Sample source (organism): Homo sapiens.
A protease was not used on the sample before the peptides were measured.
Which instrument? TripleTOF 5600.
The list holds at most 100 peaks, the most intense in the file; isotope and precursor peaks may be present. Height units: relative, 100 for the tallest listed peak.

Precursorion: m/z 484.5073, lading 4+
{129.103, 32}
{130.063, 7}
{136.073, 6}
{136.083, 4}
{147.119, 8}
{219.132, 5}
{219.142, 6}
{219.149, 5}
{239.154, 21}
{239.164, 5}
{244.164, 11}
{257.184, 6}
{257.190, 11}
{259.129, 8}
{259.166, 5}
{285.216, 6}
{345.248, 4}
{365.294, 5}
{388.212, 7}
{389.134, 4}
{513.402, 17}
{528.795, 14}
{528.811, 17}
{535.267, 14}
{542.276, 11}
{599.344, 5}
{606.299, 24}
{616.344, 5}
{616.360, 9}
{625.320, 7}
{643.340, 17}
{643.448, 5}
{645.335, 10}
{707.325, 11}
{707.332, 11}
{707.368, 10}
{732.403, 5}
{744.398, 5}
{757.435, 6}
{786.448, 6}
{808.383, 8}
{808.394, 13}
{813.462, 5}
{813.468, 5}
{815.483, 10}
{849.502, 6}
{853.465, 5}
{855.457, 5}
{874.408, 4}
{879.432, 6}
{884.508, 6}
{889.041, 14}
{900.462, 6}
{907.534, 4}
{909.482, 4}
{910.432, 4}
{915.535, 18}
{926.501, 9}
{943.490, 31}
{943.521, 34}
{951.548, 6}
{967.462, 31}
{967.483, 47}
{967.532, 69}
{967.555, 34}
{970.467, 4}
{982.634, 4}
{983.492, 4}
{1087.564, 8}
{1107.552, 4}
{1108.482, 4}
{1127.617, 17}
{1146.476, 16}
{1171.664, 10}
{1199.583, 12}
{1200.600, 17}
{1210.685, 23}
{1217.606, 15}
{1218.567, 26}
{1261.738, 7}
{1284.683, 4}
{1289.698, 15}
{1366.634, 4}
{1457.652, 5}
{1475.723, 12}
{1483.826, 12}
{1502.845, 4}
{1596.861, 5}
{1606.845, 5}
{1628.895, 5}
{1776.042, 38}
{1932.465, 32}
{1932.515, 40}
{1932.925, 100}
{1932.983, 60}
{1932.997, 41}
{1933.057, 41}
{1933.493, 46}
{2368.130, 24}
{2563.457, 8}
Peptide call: GRRSQTVSAIATTAM(ox)GSPK (prob. 0.90)
Chemical formula: C78H139N27O28S
Explained intensity: 12%
Backbone bonds with an ion: 7 of 18
Taxon: Homo sapiens
Order not shown by the fragments: G1-T6, V7-A9, T13-M15, G16-S17, P18-K19
What each peak is:
y2 244.164
y4 388.212
y7 707.332
y8 808.383
y9 879.432
y13++ 625.320
b9 943.490
b10++ 528.795
b11 1127.617
y1-H2O 129.103
y5-H2O++ 259.129
y7-CH4SO 643.340